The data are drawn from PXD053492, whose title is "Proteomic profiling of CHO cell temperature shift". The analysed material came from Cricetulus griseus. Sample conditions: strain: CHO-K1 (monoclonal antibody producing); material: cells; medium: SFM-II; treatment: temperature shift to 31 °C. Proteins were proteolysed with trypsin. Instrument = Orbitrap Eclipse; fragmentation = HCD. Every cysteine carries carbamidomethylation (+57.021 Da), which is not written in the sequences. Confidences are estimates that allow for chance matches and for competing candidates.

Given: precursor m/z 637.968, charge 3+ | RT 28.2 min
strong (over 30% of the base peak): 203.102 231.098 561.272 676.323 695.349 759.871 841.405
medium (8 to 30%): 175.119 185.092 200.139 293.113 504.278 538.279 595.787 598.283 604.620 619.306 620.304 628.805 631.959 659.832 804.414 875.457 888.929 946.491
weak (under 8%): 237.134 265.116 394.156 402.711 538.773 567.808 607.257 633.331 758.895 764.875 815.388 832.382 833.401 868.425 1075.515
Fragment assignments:
m/z 841.405: y15++
m/z 561.272: y15+++
m/z 676.323: y6
m/z 203.102: a2
m/z 231.098: b2
m/z 759.871: y14++
m/z 695.349: y13++
m/z 804.414: y7
m/z 659.832: y12++
m/z 175.119: y1
m/z 619.306: y5
m/z 293.113: internal EY
m/z 200.139: internal AK
m/z 631.959: p-H2O+++
m/z 538.279: y10++
m/z 875.457: y8
m/z 595.787: y11++
m/z 504.278: y4
m/z 946.491: y9
m/z 394.156: b3
m/z 265.116: internal EY-CO
m/z 402.711: y7++
ID: TEYEAKDEAAKGDEVTR, probability 99%
Mods: none; Bond coverage: 13 of 16; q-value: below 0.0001; Protein match: Polyadenylate-binding protein-interacting protein 1 (Paip1, A0A8C2LQS9); Position in protein: 248-264; Protein's organism: Cricetulus griseus; Measured neutral mass: 1910.882 Da; Residues the ladder does not order: T1-E2, E14-T16